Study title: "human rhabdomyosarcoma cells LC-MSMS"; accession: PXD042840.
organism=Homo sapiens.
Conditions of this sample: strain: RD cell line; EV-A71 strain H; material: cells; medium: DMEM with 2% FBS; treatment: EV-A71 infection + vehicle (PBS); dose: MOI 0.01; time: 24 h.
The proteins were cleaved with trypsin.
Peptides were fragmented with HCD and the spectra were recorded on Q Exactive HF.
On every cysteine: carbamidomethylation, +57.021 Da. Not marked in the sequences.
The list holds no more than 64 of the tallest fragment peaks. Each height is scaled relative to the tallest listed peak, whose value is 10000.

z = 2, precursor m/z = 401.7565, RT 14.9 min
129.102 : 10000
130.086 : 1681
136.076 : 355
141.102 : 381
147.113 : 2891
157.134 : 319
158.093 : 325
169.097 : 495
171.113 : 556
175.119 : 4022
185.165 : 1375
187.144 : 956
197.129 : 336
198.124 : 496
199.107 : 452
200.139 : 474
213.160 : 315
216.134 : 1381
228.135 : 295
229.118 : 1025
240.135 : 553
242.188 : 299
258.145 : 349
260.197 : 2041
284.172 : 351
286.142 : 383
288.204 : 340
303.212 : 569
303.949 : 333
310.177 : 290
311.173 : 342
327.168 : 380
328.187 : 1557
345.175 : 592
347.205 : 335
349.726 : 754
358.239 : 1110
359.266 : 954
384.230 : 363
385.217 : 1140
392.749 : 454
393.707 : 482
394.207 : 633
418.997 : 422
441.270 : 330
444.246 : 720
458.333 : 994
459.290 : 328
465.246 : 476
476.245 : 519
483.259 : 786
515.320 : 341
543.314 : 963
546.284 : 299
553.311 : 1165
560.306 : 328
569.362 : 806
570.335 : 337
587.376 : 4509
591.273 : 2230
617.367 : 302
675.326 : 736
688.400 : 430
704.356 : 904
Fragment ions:
147.113 → y1 +K
260.197 → y2 +L
359.266 → y3 +V
587.376 → y5 +VE
216.134 → b2 +KS
444.246 → b4 +VE
543.314 → b5 +V
129.102 → y1-H2O
130.086 → y1-NH3
242.188 → y2-H2O
569.362 → y5-H2O
198.124 → b2-H2O
199.107 → b2-NH3
515.320 → a5
392.749 → precursor-H2O++
310.177 → internal VEV-H2O
328.187 → internal VEV
441.270 → internal VEVL
Potential peptides:
  KSVEVLK: 75%
  KSEVVLK: 15%